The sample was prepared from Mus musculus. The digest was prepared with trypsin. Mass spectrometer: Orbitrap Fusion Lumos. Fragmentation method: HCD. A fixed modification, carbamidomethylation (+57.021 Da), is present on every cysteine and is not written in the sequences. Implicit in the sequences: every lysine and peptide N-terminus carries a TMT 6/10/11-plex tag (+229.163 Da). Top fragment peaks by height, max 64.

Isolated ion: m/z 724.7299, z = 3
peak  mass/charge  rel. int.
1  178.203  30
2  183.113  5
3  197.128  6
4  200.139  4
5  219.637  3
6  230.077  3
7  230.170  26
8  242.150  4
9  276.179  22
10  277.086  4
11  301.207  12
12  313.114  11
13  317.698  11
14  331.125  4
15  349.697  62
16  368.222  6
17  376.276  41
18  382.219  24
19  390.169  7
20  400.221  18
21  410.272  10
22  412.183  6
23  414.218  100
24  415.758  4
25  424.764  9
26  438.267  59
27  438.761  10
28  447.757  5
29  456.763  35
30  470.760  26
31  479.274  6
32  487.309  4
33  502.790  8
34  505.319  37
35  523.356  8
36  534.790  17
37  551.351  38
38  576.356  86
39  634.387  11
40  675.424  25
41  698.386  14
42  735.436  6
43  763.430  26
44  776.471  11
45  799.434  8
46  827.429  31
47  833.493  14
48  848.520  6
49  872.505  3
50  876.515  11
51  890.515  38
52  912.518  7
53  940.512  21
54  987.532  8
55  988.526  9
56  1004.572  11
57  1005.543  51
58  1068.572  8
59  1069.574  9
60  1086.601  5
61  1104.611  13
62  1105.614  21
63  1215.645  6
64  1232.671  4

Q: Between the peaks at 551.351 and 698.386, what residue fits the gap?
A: The gap is 147.035, which matches methionine (M) with oxidation, residue mass 147.035.

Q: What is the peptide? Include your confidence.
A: AHLM[Oxidation]EIQVN[Deamidated]GGTVAEK
Confidence in the match: secure

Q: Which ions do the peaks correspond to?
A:
* 219.64 = b2++
* 230.08 = internal N[Deamidated]GG
* 230.17 = tag ion
* 242.15 = internal IQ
* 276.18 = b3++
* 277.09 = internal M[Oxidation]E
* 301.21 = b1
* 331.13 = internal N[Deamidated]GGT
* 349.70 = b4++
* 376.28 = y1
* 390.17 = internal LM[Oxidation]E
* 410.27 = a2
* 414.22 = b5++
* 438.27 = b2
* 470.76 = b6++
* 487.31 = y2-H2O
* 505.32 = y2
* 523.36 = a3
* 534.79 = b7++
* 551.35 = b3
* 576.36 = y3
* 634.39 = b4-CH4SO
* 675.42 = y4
* 698.39 = b4
* 763.43 = b5-CH4SO
* 776.47 = y5
* 799.43 = a5
* 827.43 = b5
* 833.49 = y6
* 872.51 = y7-H2O
* 876.52 = b6-CH4SO
* 890.52 = y7
* 912.52 = a6
* 940.51 = b6
* 987.53 = y8-H2O
* 1004.57 = b7-CH4SO
* 1005.54 = y8
* 1068.57 = b7
* 1069.57 = b7 isotope
* 1086.60 = y9-H2O
* 1104.61 = y9
* 1215.65 = y10-NH3
* 1232.67 = y10

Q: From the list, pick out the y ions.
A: y1, y2, y3, y4, y5, y6, y7, y8, y9 and y10.

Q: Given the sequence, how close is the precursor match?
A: Error +0.8 ppm vs. calculated m/z 724.7293.

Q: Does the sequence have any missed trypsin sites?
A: Zero.

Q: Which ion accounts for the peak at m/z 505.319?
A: What appears at m/z 505.319 is y2, namely the last 2 residues (EK), charge 1+.